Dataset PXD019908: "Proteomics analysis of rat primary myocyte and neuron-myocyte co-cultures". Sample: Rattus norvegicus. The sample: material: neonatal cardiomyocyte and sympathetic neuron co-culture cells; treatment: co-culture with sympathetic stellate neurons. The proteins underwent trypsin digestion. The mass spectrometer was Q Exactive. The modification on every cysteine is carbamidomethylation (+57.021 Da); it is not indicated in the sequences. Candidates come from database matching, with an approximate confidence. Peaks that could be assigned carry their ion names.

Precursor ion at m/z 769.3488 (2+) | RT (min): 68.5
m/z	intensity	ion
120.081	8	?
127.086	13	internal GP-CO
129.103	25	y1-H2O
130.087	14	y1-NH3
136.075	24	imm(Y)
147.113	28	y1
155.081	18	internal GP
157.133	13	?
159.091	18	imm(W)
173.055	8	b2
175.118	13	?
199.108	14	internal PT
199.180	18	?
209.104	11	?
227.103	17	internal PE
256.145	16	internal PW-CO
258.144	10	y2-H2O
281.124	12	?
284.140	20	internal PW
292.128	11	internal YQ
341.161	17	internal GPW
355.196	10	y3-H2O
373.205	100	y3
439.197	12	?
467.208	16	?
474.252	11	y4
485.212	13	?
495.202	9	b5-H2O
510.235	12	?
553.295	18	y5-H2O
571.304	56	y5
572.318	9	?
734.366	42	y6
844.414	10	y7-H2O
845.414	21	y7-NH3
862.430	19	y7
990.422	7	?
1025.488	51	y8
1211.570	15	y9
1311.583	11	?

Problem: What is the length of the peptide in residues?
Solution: 13 residues long.

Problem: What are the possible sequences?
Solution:
* GDGPWYQYPTPEK [99%]

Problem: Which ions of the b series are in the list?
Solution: b2.

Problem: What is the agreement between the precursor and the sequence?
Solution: m/z calculated: 769.3515. Resulting error: -3.5 ppm.

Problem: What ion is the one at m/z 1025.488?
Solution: The signal at m/z 1025.488 corresponds to y8, namely the last 8 residues (YQYPTPEK), charge 1+.

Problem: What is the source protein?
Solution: NADH dehydrogenase [ubiquinone] 1 beta subcomplex subunit 5, mitochondrial (Ndufb5, D4A565), residues 206 to 218.